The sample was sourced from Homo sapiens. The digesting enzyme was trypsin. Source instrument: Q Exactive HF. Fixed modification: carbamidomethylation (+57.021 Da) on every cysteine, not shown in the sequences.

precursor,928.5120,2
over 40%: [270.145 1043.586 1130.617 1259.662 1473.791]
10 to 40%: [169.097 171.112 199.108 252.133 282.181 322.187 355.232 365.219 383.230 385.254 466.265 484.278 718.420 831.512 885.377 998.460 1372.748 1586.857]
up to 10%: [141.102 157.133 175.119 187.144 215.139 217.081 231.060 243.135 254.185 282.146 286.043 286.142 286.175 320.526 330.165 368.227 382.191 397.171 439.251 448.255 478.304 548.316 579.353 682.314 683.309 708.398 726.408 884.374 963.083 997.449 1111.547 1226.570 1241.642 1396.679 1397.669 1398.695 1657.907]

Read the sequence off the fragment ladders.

In neutral form, the 2+ precursor at m/z 928.5120 has a mass of 1855.009 Da.

y ladder, starting at 19.018 for water plus a proton, read from the C-terminus:
y1 175.119: +156.101 = R
y3 385.254: +210.135 = a mass that would fit L/I + P
y4 548.316: +163.062 = Y
y? 718.420: +170.104 = a mass that would fit A + V, or G + L/I
y? 831.512: +113.092 = L/I
y? 1043.586: +212.074 = a mass that would fit D + P
y? 1130.617: +87.031 = S
y? 1259.662: +129.045 = E
y? 1372.748: +113.086 = L/I
y? 1473.791: +101.043 = T
y? 1586.857: +113.066 = L/I
y? 1657.907: +71.050 = A
Last y ion to MH+: 198.11 = a mass that would fit P + T

b ions: N-terminus first, starting mass one proton (1.007):
b2 199.108: +198.101 = a mass that would fit P + T
b3 270.145: +71.037 = A
b4 383.230: +113.085 = L/I
b5 484.278: +101.048 = T
b7 726.408: +242.130 = a mass that would fit E + L/I, or K + N

These singly charged ions give only part of the sequence: [198.101]ALTLES[212.074]L[170.104]Y[210.135]R. Any L could be I.

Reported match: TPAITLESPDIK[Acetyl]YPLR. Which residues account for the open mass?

TP weighs 198.100, for the gap of 198.101.
PD weighs 212.080, for the gap of 212.074.
K[Acetyl] weighs 170.106, for the gap of 170.104.
PL weighs 210.137, for the gap of 210.135.
The whole peptide comes to 1855.009 Da, against 1855.009 measured.

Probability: 99%
Matched peaks:
ion	m/z
y1	175.119
y3	385.254
y4	548.316
y5	718.420
y6	831.512
y8	1043.586
y9	1130.617
y10	1259.662
y11	1372.748
y12	1473.791
y13	1586.857
y14	1657.907
b2	199.108
b3	270.145
b4	383.230
b5	484.278
b7	726.408
y3-NH3	368.227
y10-H2O	1241.642
b3-H2O	252.133
b4-H2O	365.219
b5-H2O	466.265
b6-H2O	579.353
b7-H2O	708.398
a2	171.112
a4	355.232
int(PA-CO)	141.102
int(PA)	169.097
int(IT-CO)	187.144
int(IT)	215.139
int(ES)	217.081
int(LE)	243.135
int(PAI)	282.181
int(AIT)	286.175
int(LES)	330.165